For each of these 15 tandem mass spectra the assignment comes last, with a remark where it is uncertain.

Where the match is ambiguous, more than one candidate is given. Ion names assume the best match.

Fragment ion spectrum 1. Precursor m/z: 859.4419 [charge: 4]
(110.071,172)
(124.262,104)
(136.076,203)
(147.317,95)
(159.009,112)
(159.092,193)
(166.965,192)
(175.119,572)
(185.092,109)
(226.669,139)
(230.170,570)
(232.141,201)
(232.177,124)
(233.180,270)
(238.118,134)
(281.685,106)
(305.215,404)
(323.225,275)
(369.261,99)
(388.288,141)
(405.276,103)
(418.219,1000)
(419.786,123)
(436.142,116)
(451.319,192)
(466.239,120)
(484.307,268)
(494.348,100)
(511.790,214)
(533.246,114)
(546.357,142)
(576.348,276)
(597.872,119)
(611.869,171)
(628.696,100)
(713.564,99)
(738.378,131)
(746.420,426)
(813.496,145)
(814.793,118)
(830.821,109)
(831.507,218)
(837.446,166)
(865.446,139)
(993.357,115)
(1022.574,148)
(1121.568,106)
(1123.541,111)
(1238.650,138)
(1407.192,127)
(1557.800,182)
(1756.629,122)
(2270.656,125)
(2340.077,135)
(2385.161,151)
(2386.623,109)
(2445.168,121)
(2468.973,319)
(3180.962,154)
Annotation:
175.119: y1 +R
232.141: y2 +G
418.219: y3 +W
533.246: y4 +D
1022.574: y6 +GK(+304.21)
511.790: y6^2
1238.650: y8 +TN(+0.98)
369.261: b1^2 +(+304.21)-K(+304.21)
419.786: b2^2 +T
484.307: b3^2 +E
576.348: b5^2 +PS
611.869: b6^2 +A
159.092: imm. W
305.215: cleaved tag
Candidates, best first:
1. (+304.21)-K(+304.21)TEPSAWSQDTGDANTN(+0.98)GK(+304.21)DWGR: 85%
Protein's organism: Homo sapiens

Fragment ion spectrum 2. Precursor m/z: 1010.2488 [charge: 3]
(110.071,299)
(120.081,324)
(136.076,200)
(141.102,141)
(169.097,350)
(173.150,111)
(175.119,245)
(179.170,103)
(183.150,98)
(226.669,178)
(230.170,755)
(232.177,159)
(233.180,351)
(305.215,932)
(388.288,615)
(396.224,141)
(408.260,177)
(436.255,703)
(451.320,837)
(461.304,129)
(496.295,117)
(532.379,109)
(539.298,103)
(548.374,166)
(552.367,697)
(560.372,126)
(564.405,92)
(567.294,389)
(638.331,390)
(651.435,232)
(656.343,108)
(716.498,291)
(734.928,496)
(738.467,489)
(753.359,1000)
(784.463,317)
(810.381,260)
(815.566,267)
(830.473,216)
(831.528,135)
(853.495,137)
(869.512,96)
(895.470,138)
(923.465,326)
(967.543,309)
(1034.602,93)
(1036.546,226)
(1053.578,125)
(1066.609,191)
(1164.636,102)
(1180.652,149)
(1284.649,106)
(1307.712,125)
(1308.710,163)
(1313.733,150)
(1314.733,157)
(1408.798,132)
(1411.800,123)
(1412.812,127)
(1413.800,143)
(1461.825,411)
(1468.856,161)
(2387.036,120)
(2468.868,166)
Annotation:
451.320: y1 +K(+304.21)
552.367: y2 +T
651.435: y3 +V
738.467: y4 +S
853.495: y5 +D
967.543: y6 +N
1066.609: y7 +V
1180.652: y8 +N
1461.825: y11 +PAI
436.255: b1 +(+304.21)-M
567.294: b2 +M
638.331: b3 +A
753.359: b4 +N(+0.98)
810.381: b5 +G
923.465: b6 +I
1036.546: b7 +L
1468.856: b8 +K(+304.21)
734.928: b8^2
784.463: b9^2 +V
408.260: a1
539.298: a2
895.470: a6
141.102: PA-CO internal
169.097: PA internal
396.224: PAIN internal
532.379: K(+304.21)V internal
716.498: GILK(+304.21) internal
305.215: cleaved tag
Candidates, best first:
1. (+304.21)-MMAN(+0.98)GILK(+304.21)VPAINVNDSVTK(+304.21): 99%
Protein's organism: Homo sapiens

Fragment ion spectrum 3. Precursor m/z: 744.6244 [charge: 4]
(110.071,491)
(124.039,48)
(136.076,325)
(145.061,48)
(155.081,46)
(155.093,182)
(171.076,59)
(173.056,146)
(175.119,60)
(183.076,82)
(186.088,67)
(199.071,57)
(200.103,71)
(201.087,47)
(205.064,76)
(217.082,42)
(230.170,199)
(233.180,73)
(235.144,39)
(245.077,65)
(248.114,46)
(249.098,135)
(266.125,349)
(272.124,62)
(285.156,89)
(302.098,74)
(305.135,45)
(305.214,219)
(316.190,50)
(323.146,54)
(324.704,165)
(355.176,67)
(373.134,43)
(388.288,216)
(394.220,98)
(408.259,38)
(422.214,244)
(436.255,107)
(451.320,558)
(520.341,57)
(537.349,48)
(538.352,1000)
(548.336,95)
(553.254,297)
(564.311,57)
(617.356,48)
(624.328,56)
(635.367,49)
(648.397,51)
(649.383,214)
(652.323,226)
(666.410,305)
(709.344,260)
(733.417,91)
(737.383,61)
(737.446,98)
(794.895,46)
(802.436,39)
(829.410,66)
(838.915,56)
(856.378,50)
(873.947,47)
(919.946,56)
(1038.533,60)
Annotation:
451.320: y1 +K(+304.21)
538.352: y2 +S
666.410: y3 +Q
737.446: y4 +A
1038.533: y7 +GDE
266.125: b2 +HQ
323.146: b3 +G
422.214: b4 +V
553.254: b5 +M
652.323: b6 +V
709.344: b7 +G
355.176: b7^2
856.378: b8 +M(+15.99)
737.383: b11^2 +GQK(+304.21)
794.895: b12^2 +D
919.946: b14^2 +SY
520.341: y2-H2O
648.397: y3-H2O
649.383: y3-NH3
324.704: y3-H2O^2
248.114: b2-H2O
249.098: b2-NH3
305.135: b3-H2O
829.410: b13-H2O^2
394.220: a4
624.328: a6
145.061: GD-CO internal
173.056: GD internal
183.076: EA-H2O internal
186.088: QG internal
200.103: AQ internal
201.087: EA internal
205.064: GM(+15.99) internal
217.082: DE-CO internal
245.077: DE internal
272.124: VGD internal
285.156: QGV internal
302.098: GDE internal
373.134: GDEA internal
548.336: K(+304.21)D internal
617.356: K(+304.21)DS-H2O internal
635.367: K(+304.21)DS internal
733.417: GQK(+304.21)D internal
110.071: imm. H
136.076: imm. Y
305.214: cleaved tag
Candidates, best first:
1. HQGVMVGM(+15.99)GQK(+304.21)DSYVGDEAQSK(+304.21): 99%

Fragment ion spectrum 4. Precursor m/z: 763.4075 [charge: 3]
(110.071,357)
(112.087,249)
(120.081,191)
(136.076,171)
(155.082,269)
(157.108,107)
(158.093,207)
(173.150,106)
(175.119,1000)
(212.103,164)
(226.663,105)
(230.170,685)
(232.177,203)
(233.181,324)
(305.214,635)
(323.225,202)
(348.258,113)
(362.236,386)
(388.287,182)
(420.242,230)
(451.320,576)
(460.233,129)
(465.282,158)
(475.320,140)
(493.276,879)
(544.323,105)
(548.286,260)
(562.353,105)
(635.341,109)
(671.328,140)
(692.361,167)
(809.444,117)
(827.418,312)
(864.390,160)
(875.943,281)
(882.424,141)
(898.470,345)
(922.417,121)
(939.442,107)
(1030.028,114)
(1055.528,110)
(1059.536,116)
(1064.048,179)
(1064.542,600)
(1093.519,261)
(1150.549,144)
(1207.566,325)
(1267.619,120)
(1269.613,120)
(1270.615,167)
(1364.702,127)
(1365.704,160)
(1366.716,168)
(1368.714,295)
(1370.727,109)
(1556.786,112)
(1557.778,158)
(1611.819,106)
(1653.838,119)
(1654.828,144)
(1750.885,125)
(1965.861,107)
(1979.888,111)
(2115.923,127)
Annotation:
175.119: y1 +R
460.233: y4 +PMG
671.328: y7 +PGG
882.424: y10 +PGG
939.442: y11 +G
1093.519: y13 +PG
1150.549: y14 +G
1207.566: y15 +G
898.470: y20^2
362.236: b1 +(+304.21)-G
493.276: b2 +M
809.444: b15^2
157.108: y1-H2O
158.093: y1-NH3
922.417: y11-NH3
465.282: a2
212.103: GGP internal
112.087: imm. R-NH3
305.214: cleaved tag
Candidates, best first:
1. (+304.21)-GMPPPLR(+28.03)GGPGGPGGPGGPMGR: 30%

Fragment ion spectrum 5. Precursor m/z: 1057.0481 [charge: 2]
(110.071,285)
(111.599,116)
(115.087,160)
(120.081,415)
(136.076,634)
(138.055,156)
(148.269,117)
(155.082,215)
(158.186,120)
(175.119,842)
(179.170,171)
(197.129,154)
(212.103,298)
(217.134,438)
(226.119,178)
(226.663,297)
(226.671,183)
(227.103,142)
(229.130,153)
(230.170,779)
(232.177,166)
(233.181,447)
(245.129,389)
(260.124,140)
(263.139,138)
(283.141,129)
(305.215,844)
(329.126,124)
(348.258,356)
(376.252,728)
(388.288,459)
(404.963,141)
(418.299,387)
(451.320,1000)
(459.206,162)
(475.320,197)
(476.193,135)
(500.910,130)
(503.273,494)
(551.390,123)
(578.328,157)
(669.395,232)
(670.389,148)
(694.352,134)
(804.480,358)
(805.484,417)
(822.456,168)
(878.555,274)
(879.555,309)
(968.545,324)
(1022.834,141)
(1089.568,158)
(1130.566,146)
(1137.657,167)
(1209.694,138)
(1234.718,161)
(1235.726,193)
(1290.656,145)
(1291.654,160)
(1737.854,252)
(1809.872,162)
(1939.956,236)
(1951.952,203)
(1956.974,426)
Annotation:
175.119: y1 +R
503.273: y4 +AWA
1089.568: y10
1290.656: y12 +SN
376.252: b1 +(+304.21)-A
475.320: b2 +V
578.328: b3 +C
822.456: b5 +ML
229.130: y2-NH3
348.258: a1
305.215: cleaved tag
1291.654: y12 M+1
Candidates, best first:
1. (+304.21)-AVCMLSNTTAIAEAWAR as its M+1 isotope: 90%

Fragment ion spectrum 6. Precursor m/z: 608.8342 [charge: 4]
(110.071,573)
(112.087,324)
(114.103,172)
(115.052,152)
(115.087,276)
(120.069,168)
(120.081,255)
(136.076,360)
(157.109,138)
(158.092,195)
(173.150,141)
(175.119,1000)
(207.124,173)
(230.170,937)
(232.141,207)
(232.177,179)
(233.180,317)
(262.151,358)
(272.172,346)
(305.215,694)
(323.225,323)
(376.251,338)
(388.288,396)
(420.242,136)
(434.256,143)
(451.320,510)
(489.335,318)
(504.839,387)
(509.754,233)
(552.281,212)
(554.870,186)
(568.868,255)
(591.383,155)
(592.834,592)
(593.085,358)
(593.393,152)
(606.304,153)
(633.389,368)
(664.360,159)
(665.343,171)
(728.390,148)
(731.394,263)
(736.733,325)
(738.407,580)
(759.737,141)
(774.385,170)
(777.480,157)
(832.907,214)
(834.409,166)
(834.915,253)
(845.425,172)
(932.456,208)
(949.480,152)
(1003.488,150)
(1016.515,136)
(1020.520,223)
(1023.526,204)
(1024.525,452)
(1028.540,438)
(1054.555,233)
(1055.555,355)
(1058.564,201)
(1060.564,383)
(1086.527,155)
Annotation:
175.119: y1 +R
232.141: y2 +G
949.480: y9
1020.520: y10 +A
376.251: b1 +(+304.21)-A
489.335: b2 +L
504.839: b4^2 +SK(+304.21)
568.868: b5^2 +Q
633.389: b6^2 +E
157.109: y1-H2O
158.092: y1-NH3
774.385: y7-NH3
845.425: y8-NH3
932.456: y9-NH3
1003.488: y10-NH3
592.834: p-CH4SO^4
112.087: imm. R-NH3
305.215: cleaved tag
593.085: p-CH4SO^4 M+1
Candidates, best first:
1. (+304.21)-ALSK(+304.21)QEM(+15.99)ASASSSQR(+14.02)GR: 80%

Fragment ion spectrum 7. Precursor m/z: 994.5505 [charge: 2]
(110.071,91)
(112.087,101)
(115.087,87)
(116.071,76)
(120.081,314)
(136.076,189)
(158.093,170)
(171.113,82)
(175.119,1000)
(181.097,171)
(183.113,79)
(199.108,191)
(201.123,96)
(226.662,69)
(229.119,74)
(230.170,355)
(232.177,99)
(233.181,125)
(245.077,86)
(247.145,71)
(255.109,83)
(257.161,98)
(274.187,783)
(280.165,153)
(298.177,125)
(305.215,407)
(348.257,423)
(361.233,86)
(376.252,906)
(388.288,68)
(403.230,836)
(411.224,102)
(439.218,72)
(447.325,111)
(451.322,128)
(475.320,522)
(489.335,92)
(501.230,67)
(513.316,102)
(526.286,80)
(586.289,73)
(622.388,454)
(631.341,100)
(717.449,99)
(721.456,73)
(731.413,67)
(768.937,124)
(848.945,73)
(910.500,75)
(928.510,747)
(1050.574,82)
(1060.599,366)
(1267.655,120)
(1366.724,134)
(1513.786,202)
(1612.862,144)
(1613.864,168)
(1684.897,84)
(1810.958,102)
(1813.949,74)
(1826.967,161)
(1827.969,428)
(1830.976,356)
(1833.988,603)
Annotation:
175.119: y1 +R
274.187: y2 +V
403.230: y3 +E
631.341: y5 +ID
928.510: y8 +PTV
1267.655: y11 +D(-18.01)LE
1366.724: y12 +V
1513.786: y13 +F
1612.862: y14 +V
376.252: b1 +(+304.21)-A
475.320: b2 +V
622.388: b3 +F
721.456: b4 +V
1060.599: b7 +D(-18.01)LE
158.093: y1-NH3
257.161: y2-NH3
501.230: y4-NH3
910.500: y8-H2O
348.257: a1
447.325: a2
171.113: PT-CO internal
181.097: PT-H2O internal
183.113: TV-H2O internal
199.108: PT internal
201.123: TV internal
229.119: ID internal
245.077: DE internal
247.145: VF internal
280.165: PTV-H2O internal
298.177: PTV internal
439.218: VD(-18.01)LE internal
526.286: PTVID internal
112.087: imm. R-NH3
120.081: imm. F
305.215: cleaved tag
1613.864: y14 M+1
Candidates, best first:
1. (+304.21)-AVFVD(-18.01)LEPTVIDEVR: 65%
2. (+304.21)-AVFVDLE(-18.01)PTVIDEVR: 25%

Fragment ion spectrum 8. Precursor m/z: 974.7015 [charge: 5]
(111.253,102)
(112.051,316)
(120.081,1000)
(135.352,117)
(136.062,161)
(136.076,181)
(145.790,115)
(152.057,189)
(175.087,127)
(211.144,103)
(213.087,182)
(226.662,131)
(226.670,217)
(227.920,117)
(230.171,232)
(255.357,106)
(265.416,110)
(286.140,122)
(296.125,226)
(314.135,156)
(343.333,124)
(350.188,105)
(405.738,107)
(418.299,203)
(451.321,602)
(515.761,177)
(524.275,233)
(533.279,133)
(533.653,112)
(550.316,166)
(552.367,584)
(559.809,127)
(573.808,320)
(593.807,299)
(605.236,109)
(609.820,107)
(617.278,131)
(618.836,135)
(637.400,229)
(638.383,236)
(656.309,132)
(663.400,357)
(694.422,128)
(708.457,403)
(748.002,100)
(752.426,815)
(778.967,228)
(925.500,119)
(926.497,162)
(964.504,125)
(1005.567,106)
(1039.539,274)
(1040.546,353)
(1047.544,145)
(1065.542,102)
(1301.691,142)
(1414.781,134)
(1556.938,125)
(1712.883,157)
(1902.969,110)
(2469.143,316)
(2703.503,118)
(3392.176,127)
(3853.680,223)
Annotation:
451.321: y1 +K(+304.21)
637.400: y2 +W
694.422: y3 +G
1556.938: y7
778.967: y7^2
418.299: b1 +(+304.21)-I
638.383: b3 +GY
752.426: b4 +N
964.504: b6 +PD
1047.544: b7-H2O
296.125: PDT-H2O internal
314.135: PDT internal
120.081: imm. F
136.076: imm. Y
Candidates, best first:
1. (+304.21)-IGYNPDTVAFVPISGWNGDNMLEPSANM(+15.99)PWFK(+304.21)GWK(+304.21) as its M+2 isotope: 30%
2. (+304.21)-IGYNPDTVAFVPISGWN(+0.98)GDNM(+15.99)LEPSANMPWFK(+304.21)GWK(+304.21) as its M+1 isotope: 25%
3. (+304.21)-IGYNPDTVAFVPISGWNGDNM(+15.99)LEPSANMPWFK(+304.21)GWK(+304.21) as its M+2 isotope: 25%
4. (+304.21)-IGYNPDTVAFVPISGWNGDN(+0.98)M(+15.99)LEPSANMPWFK(+304.21)GWK(+304.21) as its M+1 isotope: 5%

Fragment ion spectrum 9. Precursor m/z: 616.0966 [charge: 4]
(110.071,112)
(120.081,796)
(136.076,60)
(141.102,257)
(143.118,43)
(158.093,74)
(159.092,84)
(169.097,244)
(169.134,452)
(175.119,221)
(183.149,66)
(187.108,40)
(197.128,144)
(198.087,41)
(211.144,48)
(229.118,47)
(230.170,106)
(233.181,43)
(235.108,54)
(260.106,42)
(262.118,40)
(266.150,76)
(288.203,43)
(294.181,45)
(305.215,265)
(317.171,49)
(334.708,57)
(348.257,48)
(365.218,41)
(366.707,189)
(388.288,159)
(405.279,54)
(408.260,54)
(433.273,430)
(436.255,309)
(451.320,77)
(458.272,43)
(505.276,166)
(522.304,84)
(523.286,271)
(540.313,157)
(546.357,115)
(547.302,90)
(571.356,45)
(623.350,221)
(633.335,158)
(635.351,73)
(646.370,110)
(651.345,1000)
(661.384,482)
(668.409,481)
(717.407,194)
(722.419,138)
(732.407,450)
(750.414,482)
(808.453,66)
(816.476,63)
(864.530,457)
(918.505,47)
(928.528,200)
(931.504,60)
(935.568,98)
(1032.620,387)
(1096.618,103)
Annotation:
175.119: y1 +R
288.203: y2 +L
547.302: y4 +MQ
646.370: y5 +V
717.407: y6 +A
816.476: y7 +V
931.504: y8 +D
433.273: b1 +(+304.21)-Q
546.357: b2 +L
661.384: b3 +D
808.453: b4 +F
158.093: y1-NH3
405.279: a1
120.081: imm. F
305.215: cleaved tag
Candidates, best first:
1. (+304.21)-QLDFNSSK(+304.21)DVAVMQLR as its M+2 isotope: 98%
Protein's organism: Homo sapiens

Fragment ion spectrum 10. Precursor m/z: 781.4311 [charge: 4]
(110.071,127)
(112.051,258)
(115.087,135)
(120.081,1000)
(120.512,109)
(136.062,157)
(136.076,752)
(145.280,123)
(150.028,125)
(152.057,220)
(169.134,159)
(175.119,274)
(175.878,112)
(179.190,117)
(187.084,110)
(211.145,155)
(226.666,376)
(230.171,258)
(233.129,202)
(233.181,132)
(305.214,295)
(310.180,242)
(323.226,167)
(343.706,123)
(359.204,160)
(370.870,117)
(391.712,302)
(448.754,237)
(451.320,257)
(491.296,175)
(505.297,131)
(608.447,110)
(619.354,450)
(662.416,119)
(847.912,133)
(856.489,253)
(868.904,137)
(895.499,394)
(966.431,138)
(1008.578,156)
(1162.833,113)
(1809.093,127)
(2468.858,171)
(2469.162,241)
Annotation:
175.119: y1 +R
359.204: y3 +PS
856.489: y12^2
491.296: b1 +(+304.21)-W
619.354: b2 +Q
895.499: b4 +YL
1008.578: b5 +L
120.081: imm. F
136.076: imm. Y
305.214: cleaved tag
Candidates, best first:
1. (+304.21)-WQYLLMAAEPYETIAFK(+304.21)VPSR as its M+1 isotope: 90%
Protein's organism: Homo sapiens

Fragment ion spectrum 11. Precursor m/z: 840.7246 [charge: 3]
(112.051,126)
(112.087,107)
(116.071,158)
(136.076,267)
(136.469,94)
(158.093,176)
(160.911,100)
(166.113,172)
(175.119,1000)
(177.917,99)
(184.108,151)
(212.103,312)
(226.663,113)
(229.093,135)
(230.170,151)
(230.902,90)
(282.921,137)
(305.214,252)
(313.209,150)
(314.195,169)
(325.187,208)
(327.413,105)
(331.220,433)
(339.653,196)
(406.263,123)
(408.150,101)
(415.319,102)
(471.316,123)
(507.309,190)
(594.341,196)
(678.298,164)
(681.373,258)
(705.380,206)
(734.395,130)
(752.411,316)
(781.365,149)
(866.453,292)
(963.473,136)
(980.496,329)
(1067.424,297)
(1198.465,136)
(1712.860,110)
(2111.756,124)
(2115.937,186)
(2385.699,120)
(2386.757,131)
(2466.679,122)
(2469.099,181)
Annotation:
175.119: y1 +R
331.220: y2 +R
166.113: y2^2
678.298: y5 +ECD
339.653: y5^2
406.263: b1 +(+304.21)-T
507.309: b2 +T
594.341: b3 +S
681.373: b4 +S
752.411: b5 +A
866.453: b6 +N
980.496: b7 +N
158.093: y1-NH3
313.209: y2-H2O
314.195: y2-NH3
1067.424: y8-NH3
1198.465: y9-NH3
734.395: b5-H2O
963.473: b7-NH3
184.108: NP-CO internal
212.103: NP internal
229.093: NN internal
325.187: PNL internal
112.087: imm. R-NH3
136.076: imm. Y
305.214: cleaved tag
Candidates, best first:
1. (+304.21)-TTSSANNPNLMYQDECDRR as its M+1 isotope: 98%
Protein's organism: Homo sapiens

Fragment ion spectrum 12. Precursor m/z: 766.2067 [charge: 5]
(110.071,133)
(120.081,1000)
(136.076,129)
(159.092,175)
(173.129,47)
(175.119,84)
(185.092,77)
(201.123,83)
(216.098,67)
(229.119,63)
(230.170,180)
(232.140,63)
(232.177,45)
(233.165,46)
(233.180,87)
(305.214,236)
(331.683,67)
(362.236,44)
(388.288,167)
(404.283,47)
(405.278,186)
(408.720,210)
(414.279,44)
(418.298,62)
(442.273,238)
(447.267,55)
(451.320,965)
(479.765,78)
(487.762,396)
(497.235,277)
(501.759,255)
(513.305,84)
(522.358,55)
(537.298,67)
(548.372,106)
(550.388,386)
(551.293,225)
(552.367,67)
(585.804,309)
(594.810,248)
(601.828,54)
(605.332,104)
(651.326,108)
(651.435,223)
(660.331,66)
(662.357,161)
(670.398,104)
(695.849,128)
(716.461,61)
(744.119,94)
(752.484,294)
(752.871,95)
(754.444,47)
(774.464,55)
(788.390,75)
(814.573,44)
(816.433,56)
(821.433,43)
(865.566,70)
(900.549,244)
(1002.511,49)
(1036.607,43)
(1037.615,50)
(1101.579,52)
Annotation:
451.320: y1 +K(+304.21)
550.388: y2 +V
651.435: y3 +T
752.484: y4 +T
865.566: y5 +I
442.273: b1 +(+304.21)-H
605.332: b2 +Y
662.357: b3 +G
331.683: b3^2
816.433: b5 +PG
408.720: b5^2
1002.511: b6 +W
501.759: b6^2
1101.579: b7 +V
551.293: b7^2
594.810: b8^2 +S
660.331: b9^2 +M
695.849: b10^2 +A
752.871: b11^2 +N
788.390: b12^2 +A
585.804: b8-H2O^2
651.326: b9-H2O^2
414.279: a1
173.129: TV-CO internal
201.123: TV internal
216.098: SQ internal
110.071: imm. H
120.081: imm. F
136.076: imm. Y
159.092: imm. W
305.214: cleaved tag
Candidates, best first:
1. (+304.21)-HYGPGWVSMANAGK(+304.21)DTN(+0.98)GSQFFITTVK(+304.21): 60%
2. (+304.21)-HYGPGWVSMANAGK(+304.21)DTNGSQFFITTVK(+304.21) as its M+1 isotope: 25%
Protein's organism: Homo sapiens

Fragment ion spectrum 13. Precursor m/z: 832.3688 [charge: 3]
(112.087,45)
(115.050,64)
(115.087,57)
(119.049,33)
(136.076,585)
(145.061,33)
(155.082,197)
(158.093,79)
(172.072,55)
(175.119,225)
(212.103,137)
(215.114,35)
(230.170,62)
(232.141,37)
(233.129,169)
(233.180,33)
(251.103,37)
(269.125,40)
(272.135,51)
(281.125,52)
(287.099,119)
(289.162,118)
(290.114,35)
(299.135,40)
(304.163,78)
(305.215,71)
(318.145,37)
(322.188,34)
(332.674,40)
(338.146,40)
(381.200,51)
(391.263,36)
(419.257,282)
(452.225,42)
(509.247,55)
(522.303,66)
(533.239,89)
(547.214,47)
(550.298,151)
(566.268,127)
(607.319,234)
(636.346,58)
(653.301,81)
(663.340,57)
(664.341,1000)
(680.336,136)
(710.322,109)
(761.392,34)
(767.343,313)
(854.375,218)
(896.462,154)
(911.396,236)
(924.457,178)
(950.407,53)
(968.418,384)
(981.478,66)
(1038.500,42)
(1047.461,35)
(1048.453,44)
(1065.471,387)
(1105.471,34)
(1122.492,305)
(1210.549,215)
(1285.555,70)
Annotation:
175.119: y1 +R
232.141: y2 +G
289.162: y3 +G
452.225: y4 +Y
509.247: y5 +G
566.268: y6 +G
653.301: y7 +S
710.322: y8 +G
767.343: y9 +G
854.375: y10 +S
911.396: y11 +G
968.418: y12 +G
1065.471: y13 +P
533.239: y13^2
1122.492: y14 +G
1285.555: y15 +Y
419.257: b1 +(+304.21)-N
550.298: b2 +M
607.319: b3 +G
664.341: b4 +G
761.392: b5 +P
924.457: b6 +Y
981.478: b7 +G
1038.500: b8 +G
1210.549: b10 +GN(+0.98)
158.093: y1-NH3
215.114: y2-NH3
272.135: y3-NH3
318.145: y7-H2O^2
950.407: y12-H2O
1047.461: y13-H2O
1048.453: y13-NH3
1105.471: y14-NH3
391.263: a1
522.303: a2
636.346: a4
896.462: a6
115.050: GG internal
145.061: GS internal
155.082: GP internal
172.072: GGG internal
212.103: GGP internal
269.125: GPGG internal
287.099: GGGN(+0.98) internal
299.135: PGGS internal
547.214: PYGGGN(+0.98) internal
112.087: imm. R-NH3
136.076: imm. Y
305.215: cleaved tag
Candidates, best first:
1. (+304.21)-NMGGPYGGGN(+0.98)YGPGGSGGSGGYGGR: 95%
Protein's organism: Homo sapiens

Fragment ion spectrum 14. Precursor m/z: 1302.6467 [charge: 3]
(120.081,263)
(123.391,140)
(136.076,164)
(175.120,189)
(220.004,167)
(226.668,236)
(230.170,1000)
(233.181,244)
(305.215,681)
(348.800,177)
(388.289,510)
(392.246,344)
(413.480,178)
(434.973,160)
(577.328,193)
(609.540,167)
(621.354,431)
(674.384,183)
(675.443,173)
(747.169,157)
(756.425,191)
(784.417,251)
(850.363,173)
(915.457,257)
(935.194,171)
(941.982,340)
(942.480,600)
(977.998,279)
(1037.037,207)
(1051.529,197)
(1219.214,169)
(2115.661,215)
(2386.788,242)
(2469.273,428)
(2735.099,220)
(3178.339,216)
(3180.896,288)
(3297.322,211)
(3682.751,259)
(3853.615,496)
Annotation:
392.246: b1 +(+304.21)-S
621.354: b3 +TQ
784.417: b4 +Y
915.457: b5 +M
674.384: b6^2 +K(+304.21)
942.480: b10^2
977.998: b11^2 +A
1051.529: b12^2 +F
756.425: a4
120.081: imm. F
136.076: imm. Y
305.215: cleaved tag
Candidates, best first:
1. (+304.21)-STQYMK(+304.21)EYQ(+0.98)DAFLFNELK(+304.21)GETM(+15.99)DTS: 70%
2. (+304.21)-STQYMK(+304.21)EYQDAFLFNELK(+304.21)GETM(+15.99)DTS as its M+1 isotope: 5%
3. (+304.21)-STQYMK(+304.21)EYQDAFLFN(+0.98)ELK(+304.21)GETM(+15.99)DTS: 5%
Protein's organism: Homo sapiens

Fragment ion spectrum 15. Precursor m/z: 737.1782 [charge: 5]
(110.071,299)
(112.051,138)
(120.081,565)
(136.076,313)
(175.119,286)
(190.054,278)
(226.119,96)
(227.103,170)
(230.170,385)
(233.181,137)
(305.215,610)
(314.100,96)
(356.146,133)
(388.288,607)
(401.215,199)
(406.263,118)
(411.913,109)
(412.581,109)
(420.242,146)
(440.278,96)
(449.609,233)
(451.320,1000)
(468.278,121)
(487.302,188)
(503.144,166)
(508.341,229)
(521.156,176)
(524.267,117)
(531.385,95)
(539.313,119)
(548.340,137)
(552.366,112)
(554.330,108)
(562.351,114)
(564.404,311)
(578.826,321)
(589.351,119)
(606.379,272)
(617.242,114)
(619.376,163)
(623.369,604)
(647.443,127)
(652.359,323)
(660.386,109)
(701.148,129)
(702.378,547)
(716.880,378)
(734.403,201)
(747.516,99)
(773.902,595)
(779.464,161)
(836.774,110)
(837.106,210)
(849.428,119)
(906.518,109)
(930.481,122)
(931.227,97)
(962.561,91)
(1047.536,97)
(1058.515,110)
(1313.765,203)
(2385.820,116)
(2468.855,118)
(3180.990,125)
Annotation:
451.320: y1 +K(+304.21)
508.341: y2 +G
623.369: y3 +N(+0.98)
578.826: b8^2
652.359: b9^2 +F
716.880: b10^2 +E
773.902: b11^2 +N
836.774: b17^3
619.376: DAK(+304.21) internal
734.403: DDAK(+304.21) internal
120.081: imm. F
305.215: cleaved tag
837.106: b17^3 M+1
Candidates, best first:
1. (+304.21)-SRGFGFVTFENIDDAK(+304.21)DAM(+15.99)MAMN(+0.98)GK(+304.21): 80%

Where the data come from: The sample originates from Homo sapiens. Recorded for this sample: strain: LNCaP; material: nuclear lysate. Protease used: trypsin. Spectra were recorded on Orbitrap Exploris 480 using HCD fragmentation.